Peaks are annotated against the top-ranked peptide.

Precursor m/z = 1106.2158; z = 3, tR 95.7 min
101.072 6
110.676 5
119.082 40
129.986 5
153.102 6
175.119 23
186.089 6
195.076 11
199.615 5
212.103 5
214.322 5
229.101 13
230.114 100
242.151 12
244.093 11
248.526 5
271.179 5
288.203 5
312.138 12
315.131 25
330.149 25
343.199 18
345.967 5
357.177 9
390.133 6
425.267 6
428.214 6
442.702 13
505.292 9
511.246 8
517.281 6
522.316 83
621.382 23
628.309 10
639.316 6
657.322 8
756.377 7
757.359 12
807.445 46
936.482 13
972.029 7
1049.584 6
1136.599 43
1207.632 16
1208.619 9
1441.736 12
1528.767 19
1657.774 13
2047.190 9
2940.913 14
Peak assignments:
- 175.119: y1 +R
- 288.203: y2 +I
- 425.267: y3 +H
- 522.316: y4 +P
- 621.382: y5 +V
- 807.445: y7 +GE
- 936.482: y8 +E
- 1049.584: y9 +L
- 1136.599: y10 +S
- 1207.632: y11 +A
- 1441.736: y13 +YA
- 1528.767: y14 +S
- 230.114: b2 +TQ
- 343.199: b3 +L
- 657.322: b6 +QDA
- 756.377: b7 +V
- 271.179: y2-NH3
- 505.292: y4-NH3
- 212.103: b2-H2O
- 639.316: b6-H2O
- 186.089: int GQ
- 229.101: int PM
- 242.151: int QL
- 244.093: int QD
- 312.138: int PMT-H2O
- 315.131: int QDA
- 330.149: int PMT
- 357.177: int LQD
- 428.214: int LQDA
- 628.309: int PMTLGQ
- 101.072: Q immonium
Sequence: TQLQDAVPMTLGQEFESYAASLEGEVPHIR
Confidence: 0.99
Close rivals: none found
Error: +5.2 ppm | Matched intensity: 76% | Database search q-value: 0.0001 | From protein: Aspartate ammonia-lyase (HMPREF9195_00168, A0AA87NP35) | Position in protein: 185-214 | Precursor neutral mass: 3315.626 Da

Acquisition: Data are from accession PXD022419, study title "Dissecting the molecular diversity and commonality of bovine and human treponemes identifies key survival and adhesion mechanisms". Recorded for this sample: organism: Treponema sp. T19; material: cell pellet. Peptides were produced with trypsin as the protease. MS instrument: Q Exactive.